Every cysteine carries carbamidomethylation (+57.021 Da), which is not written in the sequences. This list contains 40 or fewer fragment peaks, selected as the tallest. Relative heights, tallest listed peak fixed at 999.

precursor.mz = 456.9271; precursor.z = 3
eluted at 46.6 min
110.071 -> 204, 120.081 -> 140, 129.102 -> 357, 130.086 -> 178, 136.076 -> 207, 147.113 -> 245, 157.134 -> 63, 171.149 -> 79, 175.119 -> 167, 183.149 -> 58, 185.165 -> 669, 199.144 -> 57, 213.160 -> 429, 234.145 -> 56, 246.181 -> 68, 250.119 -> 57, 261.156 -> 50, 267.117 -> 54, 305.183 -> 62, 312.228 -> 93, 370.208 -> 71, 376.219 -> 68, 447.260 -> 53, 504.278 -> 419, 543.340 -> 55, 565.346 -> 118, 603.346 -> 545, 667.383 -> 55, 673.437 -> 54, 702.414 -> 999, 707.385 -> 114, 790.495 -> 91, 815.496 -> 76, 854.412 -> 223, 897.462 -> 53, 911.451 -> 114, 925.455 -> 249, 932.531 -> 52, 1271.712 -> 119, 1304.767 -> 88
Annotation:
- 147.11: y1+ +K
- 246.18: y2+ +V
- 1271.71: y11+
- 707.39: b6+
- 854.41: b7+ +M[Oxidation]
- 925.46: b8+ +A
- 129.10: y1-H2O+
- 130.09: y1-NH3+
- 175.12: b3-H2O++
- 183.15: a2+
- 897.46: a8+
Putative IDs:
- PLRPENM[Oxidation]AVVVK [very strong]
Chemical formula: C60H105N17O17S | Bonds covered: 6 of 11 | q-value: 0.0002 | Observed mass: 1367.759 Da | Residues whose order the peaks leave open: L2-N6

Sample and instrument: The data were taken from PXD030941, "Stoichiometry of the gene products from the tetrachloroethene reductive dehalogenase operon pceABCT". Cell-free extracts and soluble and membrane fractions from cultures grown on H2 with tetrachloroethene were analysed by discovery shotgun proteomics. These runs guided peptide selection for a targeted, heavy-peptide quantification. Enzyme used for proteolysis: trypsin. Source instrument: Orbitrap Exploris 480.